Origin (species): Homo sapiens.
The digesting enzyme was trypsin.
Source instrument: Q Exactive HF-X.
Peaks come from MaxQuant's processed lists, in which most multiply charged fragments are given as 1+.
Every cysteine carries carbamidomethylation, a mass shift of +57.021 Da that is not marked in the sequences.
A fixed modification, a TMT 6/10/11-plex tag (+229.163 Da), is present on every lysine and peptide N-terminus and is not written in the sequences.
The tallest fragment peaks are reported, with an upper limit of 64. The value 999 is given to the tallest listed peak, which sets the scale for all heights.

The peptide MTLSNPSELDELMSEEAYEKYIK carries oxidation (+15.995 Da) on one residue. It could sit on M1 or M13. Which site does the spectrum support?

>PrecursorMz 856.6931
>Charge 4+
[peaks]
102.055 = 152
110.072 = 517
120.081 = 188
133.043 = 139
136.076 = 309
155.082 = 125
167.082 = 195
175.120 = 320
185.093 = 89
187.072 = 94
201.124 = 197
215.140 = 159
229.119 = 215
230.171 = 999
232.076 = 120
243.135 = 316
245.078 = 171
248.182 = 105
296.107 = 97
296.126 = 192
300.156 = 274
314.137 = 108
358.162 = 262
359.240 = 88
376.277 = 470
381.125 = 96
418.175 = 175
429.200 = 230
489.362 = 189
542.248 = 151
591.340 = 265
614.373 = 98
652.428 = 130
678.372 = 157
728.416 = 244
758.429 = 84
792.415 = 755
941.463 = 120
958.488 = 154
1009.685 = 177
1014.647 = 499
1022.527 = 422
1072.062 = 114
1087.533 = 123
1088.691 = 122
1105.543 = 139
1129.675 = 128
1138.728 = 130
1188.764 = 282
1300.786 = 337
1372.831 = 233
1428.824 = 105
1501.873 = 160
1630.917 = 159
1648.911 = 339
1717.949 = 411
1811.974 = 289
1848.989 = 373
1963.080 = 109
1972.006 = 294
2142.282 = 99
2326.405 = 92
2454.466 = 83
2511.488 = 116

The assignment to M1 agrees with b3 at 591.340, b5 at 792.415 and y11 at 1848.989, while the assignment to M13 does not. Position of the modification: M1. Written out: M(ox)TLSNPSELDELMSEEAYEKYIK.

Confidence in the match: high, 99%
Labelled peaks: 102.055 [immonium E], 136.076 [immonium Y], 230.171 [intact tag], 296.126 [int PSE-H2O], 314.137 [int PSE], 358.162 [int ELD], 376.277 [y1], 489.362 [y2], 542.248 [int PSELD], 591.340 [b3], 614.373 [b4-CH4SO], 652.428 [y3], 678.372 [b4], 728.416 [b5-CH4SO], 792.415 [b5], 958.488 [b7-H2O], 1009.685 [y4], 1087.533 [b8-H2O], 1105.543 [b8], 1138.728 [y5], 1372.831 [y7], 1501.873 [y8], 1630.917 [y9], 1717.949 [y10], 1848.989 [y11]